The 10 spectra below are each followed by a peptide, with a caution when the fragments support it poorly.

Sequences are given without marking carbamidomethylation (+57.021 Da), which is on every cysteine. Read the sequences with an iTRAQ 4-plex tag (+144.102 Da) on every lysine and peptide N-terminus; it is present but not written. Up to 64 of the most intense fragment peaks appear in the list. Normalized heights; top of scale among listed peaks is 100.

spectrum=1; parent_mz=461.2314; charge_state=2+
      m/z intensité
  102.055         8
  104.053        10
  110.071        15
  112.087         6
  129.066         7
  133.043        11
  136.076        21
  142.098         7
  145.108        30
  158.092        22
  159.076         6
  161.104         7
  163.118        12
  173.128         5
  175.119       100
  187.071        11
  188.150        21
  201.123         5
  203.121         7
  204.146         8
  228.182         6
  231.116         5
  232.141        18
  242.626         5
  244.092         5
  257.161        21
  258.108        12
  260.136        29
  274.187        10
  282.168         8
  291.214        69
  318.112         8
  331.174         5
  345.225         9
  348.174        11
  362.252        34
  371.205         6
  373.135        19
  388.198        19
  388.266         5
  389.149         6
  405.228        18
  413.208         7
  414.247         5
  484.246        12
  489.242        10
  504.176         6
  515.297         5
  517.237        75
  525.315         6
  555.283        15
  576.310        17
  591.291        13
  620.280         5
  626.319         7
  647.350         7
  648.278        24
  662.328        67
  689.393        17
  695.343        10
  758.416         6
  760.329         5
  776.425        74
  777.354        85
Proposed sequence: DAGEMVR (confidence 99%)
Marked peaks:
y1	175.119
y2	274.187
y3	405.228
y5	591.291
y6	662.328
b1	260.136
b2	331.174
b3	388.198
b4	517.237
b5	648.278
y1-NH3	158.092
y2-NH3	257.161
a1	232.141
a4	489.242
a5	620.280
int(AGE)	258.108
int(GEM)	318.112
int(AGEM)	389.149
immonium E	102.055
immonium M	104.053
immonium R-NH3	112.087
tag ion	145.108

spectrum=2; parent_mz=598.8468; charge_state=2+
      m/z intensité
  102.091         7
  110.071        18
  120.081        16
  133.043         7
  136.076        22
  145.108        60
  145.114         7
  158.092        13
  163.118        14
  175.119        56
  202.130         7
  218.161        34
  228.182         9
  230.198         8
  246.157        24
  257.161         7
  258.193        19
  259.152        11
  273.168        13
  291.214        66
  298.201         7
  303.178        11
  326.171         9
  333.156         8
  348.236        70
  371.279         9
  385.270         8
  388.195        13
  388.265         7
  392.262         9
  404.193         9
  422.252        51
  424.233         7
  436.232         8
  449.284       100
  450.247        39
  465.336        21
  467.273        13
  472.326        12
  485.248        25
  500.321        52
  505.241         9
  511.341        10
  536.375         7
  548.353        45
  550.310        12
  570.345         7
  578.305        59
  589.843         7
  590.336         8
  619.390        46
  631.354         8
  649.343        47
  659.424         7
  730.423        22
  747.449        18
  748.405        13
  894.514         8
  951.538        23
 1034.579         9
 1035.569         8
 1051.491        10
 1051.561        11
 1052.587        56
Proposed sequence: TGFQAVTGK (confidence 99%)
Marked peaks:
y1	291.214
y2	348.236
y3	449.284
y4	548.353
y5	619.390
y6	747.449
y7	894.514
y8	951.538
b1	246.157
b2	303.178
b3	450.247
b4	578.305
b5	649.343
b6	748.405
y6-NH3	730.423
a1	218.161
a3	422.252
a4	550.310
p-H2O++	589.843
p-NH3++	590.336
int(GFQ)	333.156
int(GFQA)	404.193
immonium F	120.081
tag ion	145.108

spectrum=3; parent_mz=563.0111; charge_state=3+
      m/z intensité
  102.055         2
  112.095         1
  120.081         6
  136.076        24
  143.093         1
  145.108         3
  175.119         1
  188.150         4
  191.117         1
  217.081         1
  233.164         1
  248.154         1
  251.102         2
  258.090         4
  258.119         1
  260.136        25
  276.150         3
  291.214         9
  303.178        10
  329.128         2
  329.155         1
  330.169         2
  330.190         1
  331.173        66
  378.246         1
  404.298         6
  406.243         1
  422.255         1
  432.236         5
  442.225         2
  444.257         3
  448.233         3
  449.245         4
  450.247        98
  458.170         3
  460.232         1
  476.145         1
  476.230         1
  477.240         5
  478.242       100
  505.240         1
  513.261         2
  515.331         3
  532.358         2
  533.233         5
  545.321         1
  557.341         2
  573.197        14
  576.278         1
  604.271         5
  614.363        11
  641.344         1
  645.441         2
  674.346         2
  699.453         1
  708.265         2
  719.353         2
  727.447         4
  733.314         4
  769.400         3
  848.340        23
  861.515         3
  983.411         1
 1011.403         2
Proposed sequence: ADLLGIVSELQLK (confidence 98%)
Marked peaks:
y1	291.214
y2	404.298
y3	532.358
y4	645.441
y6	861.515
b2	331.173
b3	444.257
b4	557.341
b5	614.363
b6	727.447
y3-NH3	515.331
y6-H2O++	422.255
a1	188.150
a2	303.178
a6	699.453
immonium E	102.055
tag ion	145.108

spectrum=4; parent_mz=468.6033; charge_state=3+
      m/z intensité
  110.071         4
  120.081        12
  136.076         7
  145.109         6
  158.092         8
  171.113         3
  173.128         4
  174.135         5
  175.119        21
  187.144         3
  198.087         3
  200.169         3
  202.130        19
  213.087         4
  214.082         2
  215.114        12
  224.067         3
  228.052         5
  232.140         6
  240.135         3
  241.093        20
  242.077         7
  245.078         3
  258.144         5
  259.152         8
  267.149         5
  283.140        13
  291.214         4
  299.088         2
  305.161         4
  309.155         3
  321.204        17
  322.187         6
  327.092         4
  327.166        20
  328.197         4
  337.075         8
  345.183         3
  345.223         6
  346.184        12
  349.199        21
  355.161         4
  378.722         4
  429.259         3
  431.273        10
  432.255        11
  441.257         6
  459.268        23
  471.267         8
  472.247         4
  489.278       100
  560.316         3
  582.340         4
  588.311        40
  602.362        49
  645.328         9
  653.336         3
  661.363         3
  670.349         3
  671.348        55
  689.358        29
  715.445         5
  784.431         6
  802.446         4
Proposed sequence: NSLETLLGSIGR (confidence 99%)
Marked peaks:
y1	175.119
y2	232.140
y3	345.223
y4	432.255
y5	489.278
y6	602.362
y7	715.445
b1	259.152
b2	346.184
b3	459.268
b4	588.311
b5	689.358
b6	802.446
y1-NH3	158.092
y2-NH3	215.114
y3-NH3	328.197
y5-H2O	471.267
y5-NH3	472.247
b3-H2O	441.257
b5-H2O	671.348
b6-H2O	784.431
a3	431.273
a4	560.316
a5	661.363
int(LG)	171.113
int(LGS-H2O)	240.135
int(LGS)	258.144
tag ion	145.109

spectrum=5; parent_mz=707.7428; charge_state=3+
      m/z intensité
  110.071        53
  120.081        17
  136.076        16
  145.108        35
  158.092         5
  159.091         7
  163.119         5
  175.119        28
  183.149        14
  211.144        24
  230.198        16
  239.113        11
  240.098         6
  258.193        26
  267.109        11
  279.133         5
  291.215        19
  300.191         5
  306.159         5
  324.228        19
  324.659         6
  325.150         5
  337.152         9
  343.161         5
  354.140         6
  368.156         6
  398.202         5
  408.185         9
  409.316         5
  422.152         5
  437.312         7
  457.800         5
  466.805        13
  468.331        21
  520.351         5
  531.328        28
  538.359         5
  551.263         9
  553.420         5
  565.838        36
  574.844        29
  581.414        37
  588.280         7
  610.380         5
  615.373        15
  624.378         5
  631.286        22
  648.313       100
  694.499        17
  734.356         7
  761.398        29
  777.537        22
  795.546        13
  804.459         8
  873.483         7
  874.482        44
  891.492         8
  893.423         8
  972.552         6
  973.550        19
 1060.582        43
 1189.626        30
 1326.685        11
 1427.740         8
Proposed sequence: LPLLLTHESVLLPGSTMR (confidence 99%)
Marked peaks:
y1	175.119
y2	306.159
y5	551.263
y6	648.313
y6++	324.659
y7	761.398
y8	874.482
y9	973.550
y10	1060.582
y11	1189.626
y12	1326.685
y13	1427.740
b1	258.193
b3	468.331
b4	581.414
b5	694.499
b6	795.546
b7++	466.805
b8++	531.328
b9++	574.844
b10++	624.378
y1-NH3	158.092
y4-NH3++	239.113
y6-NH3	631.286
b6-H2O	777.537
b7-H2O++	457.800
b9-H2O++	565.838
b10-H2O++	615.373
a1	230.198
a4	553.420
int(PL-CO)	183.149
int(PL)	211.144
int(HE)	267.109
int(SVL)	300.191
int(PLL)	324.228
int(PGST)	343.161
int(HES)	354.140
int(THE)	368.156
int(PLLL)	437.312
int(PLLLT)	538.359
immonium H	110.071
tag ion	145.108

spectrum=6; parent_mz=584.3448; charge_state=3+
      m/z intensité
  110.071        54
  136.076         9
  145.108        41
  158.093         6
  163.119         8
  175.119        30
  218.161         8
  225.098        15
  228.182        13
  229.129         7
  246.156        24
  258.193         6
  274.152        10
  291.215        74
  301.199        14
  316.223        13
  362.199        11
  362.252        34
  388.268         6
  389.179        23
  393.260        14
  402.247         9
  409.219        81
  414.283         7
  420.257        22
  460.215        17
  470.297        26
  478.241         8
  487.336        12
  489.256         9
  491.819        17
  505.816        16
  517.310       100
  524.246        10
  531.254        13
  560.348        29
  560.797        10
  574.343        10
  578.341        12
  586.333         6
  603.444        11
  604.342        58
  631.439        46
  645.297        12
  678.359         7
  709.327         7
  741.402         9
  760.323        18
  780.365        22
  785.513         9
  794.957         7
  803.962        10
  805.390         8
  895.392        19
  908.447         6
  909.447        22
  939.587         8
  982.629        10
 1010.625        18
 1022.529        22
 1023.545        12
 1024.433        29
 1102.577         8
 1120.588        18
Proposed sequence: TLKPGPGAHSPEK (confidence 99%)
Marked peaks:
y1	291.215
y2	420.257
y3	517.310
y4	604.342
y5	741.402
y10	1120.588
y10++	560.797
b1	246.156
b3	631.439
b3++	316.223
b5	785.513
b5++	393.260
b7	939.587
b7++	470.297
b8	1010.625
b8++	505.816
b9++	574.343
y2-H2O	402.247
y4-H2O	586.333
y5-H2O++	362.199
y10-H2O	1102.577
a1	218.161
a3	603.444
a8	982.629
p-H2O+++	578.341
int(HS)	225.098
immonium H	110.071
tag ion	145.108

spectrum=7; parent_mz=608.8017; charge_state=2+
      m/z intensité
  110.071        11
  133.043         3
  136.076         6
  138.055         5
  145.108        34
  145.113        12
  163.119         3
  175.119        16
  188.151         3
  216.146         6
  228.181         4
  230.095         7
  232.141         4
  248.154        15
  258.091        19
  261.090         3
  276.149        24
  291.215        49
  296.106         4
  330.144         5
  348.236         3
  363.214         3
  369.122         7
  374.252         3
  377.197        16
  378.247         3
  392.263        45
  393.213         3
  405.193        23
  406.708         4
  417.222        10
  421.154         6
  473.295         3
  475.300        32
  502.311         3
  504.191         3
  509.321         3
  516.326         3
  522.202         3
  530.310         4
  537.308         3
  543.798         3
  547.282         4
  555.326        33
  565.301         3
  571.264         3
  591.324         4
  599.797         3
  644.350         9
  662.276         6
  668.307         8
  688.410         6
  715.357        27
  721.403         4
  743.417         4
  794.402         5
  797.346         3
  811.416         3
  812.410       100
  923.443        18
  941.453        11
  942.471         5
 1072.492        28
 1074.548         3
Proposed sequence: MEPCYTK (confidence 99%)
Marked peaks:
y1	291.215
y2	392.263
y3	555.326
y4	715.357
y5	812.410
y5++	406.708
y6	941.453
b1	276.149
b2	405.193
b4	662.276
y2-H2O	374.252
y5-H2O	794.402
y6-H2O	923.443
a1	248.154
a2	377.197
p-H2O++	599.797
int(PC-CO)	230.095
int(PC)	258.091
int(PCY)	421.154
int(PCYT)	522.202
immonium C(cam)	133.043
immonium Y	136.076
tag ion	145.108

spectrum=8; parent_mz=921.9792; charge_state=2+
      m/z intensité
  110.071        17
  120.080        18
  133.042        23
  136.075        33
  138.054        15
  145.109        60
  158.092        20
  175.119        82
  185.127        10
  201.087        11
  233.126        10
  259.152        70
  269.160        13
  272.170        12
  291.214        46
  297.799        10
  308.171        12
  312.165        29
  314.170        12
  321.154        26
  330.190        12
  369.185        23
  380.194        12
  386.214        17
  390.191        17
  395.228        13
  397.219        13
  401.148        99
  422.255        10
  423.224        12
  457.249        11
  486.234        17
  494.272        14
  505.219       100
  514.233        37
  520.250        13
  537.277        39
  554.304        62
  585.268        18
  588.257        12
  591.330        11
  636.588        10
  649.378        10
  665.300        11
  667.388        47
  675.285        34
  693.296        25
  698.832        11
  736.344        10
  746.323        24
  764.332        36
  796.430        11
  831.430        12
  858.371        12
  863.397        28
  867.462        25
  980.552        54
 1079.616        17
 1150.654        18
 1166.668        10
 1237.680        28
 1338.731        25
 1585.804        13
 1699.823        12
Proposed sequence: NMDTSAVLAEIPAGPGR (confidence 99%)
Marked peaks:
y1	175.119
y4	386.214
y5	457.249
y6	554.304
y7	667.388
y8	796.430
y9	867.462
y10	980.552
y11	1079.616
y12	1150.654
y13	1237.680
y14	1338.731
b1	259.152
b2	390.191
b3	505.219
b5	693.296
b6	764.332
b7	863.397
y1-NH3	158.092
y3-NH3	312.165
y4-NH3	369.185
y6-NH3	537.277
b4-H2O	588.257
b5-H2O	675.285
b6-H2O	746.323
a5	665.300
a6	736.344
int(LA)	185.127
int(AE)	201.087
int(LAE)	314.170
int(PAGPG)	380.194
tag ion	145.109

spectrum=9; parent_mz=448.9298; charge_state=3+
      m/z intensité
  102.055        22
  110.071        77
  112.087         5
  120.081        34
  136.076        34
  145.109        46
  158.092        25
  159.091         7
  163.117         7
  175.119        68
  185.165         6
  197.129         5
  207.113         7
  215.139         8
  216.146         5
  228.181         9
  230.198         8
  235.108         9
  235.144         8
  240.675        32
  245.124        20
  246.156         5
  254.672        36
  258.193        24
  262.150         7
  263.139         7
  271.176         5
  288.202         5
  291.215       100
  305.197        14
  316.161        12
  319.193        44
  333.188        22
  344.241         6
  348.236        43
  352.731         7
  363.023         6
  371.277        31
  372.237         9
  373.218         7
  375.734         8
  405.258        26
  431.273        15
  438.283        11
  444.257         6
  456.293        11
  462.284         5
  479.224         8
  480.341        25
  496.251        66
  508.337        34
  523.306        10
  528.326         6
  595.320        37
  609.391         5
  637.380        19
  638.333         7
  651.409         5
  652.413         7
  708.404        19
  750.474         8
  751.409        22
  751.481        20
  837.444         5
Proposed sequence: LLHELVYASR (confidence 99%)
Marked peaks:
y1	175.119
y2	262.150
y3	333.188
y4	496.251
y5	595.320
y6	708.404
y7	837.444
b1	258.193
b2	371.277
b3	508.337
b3++	254.672
b4	637.380
b4++	319.193
b5++	375.734
y1-NH3	158.092
y2-NH3	245.124
y3-NH3	316.161
y4-NH3	479.224
a1	230.198
a3	480.341
int(YA-CO)	207.113
int(YA)	235.108
int(VY-CO)	235.144
int(VY)	263.139
immonium E	102.055
immonium H	110.071
immonium R-NH3	112.087
immonium Y	136.076
tag ion	145.109

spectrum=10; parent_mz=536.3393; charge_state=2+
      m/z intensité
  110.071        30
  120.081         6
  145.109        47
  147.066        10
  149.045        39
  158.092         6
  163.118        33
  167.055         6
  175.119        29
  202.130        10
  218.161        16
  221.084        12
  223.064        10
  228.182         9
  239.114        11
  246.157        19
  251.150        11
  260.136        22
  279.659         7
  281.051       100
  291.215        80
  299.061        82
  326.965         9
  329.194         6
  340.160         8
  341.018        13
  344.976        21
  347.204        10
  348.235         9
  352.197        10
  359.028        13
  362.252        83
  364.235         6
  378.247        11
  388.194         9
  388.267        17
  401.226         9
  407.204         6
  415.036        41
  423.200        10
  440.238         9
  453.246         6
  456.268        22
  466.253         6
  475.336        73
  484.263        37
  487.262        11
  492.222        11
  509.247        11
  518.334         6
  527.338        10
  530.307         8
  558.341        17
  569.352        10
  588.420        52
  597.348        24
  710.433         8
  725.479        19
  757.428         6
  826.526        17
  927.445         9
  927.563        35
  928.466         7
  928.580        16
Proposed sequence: TTHLIAK (confidence 70%); else TTHLLAK (confidence 30%)
These differ only by I and L, which have the same mass.
Marked peaks for the leading candidate:
y1	291.215
y2	362.252
y3	475.336
y4	588.420
y5	725.479
y6	826.526
b1	246.157
b2	347.204
b3	484.263
b4	597.348
b5	710.433
b2-H2O	329.194
b3-H2O	466.253
a1	218.161
a3	456.268
a4	569.352
p-H2O++	527.338
int(THL)	352.197
int(HLI)	364.235
immonium H	110.071
tag ion	145.109

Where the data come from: Sample: Mus musculus. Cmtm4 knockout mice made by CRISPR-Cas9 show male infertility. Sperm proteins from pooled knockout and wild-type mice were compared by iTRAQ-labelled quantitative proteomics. The sample: material: sperm; itraq mix: Cmtm4 knockout and wild type. The proteins were cleaved with trypsin. The data come from Q Exactive.